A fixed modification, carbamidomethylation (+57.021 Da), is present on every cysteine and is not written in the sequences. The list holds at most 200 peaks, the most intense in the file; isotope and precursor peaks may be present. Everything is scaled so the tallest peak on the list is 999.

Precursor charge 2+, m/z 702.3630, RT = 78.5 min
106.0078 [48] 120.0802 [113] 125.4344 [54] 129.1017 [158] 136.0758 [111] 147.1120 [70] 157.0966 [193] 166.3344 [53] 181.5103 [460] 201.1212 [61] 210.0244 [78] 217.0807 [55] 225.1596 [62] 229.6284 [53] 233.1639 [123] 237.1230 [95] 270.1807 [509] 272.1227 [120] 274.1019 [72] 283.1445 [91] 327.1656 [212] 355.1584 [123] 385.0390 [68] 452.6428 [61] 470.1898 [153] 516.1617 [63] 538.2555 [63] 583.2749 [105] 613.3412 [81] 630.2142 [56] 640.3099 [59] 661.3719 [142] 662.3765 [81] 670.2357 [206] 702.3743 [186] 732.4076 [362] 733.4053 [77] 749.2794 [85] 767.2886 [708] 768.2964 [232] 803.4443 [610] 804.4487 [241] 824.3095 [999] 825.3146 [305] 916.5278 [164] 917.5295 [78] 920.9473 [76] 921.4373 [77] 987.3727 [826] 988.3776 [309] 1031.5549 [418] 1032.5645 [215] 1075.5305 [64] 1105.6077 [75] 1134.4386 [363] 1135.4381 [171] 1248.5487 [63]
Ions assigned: y1 (147.1120), y6 (661.3719), y7 (732.4076), y8 (803.4443), y9 (916.5278), y10 (1031.5549), b2 (217.0807), b3 (274.1019), y1-H2O (129.1017), b4-H2O (355.1584), b5-H2O (470.1898), b6-H2O (583.2749), internal-GVD (272.1227), y6 iso1 (662.3765), y7 iso1 (733.4053), y8 iso1 (804.4487), y9 iso1 (917.5295), y10 iso1 (1032.5645)
Ranking:
1. ESGVDIAAGNMLVK [very strong]
Modified residues: none
Formula: C59H102N16O21S
Precursor mass error: -0.8 ppm
Share of listed intensity explained: 30%
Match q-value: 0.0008
Protein's organism: Homo sapiens
Residues whose order the peaks leave open: E1-S2, G9-V13

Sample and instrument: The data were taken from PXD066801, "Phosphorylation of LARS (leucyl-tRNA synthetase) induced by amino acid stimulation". Taxonomy: Homo sapiens. Sample details: strain: HEK293T; material: cells; genotype: overexpression of FLAG-tagged LARS; extract: anti-FLAG affinity purification, in-gel digest of LARS band. Protein cleavage by trypsin. Analysis was carried out on Orbitrap Eclipse.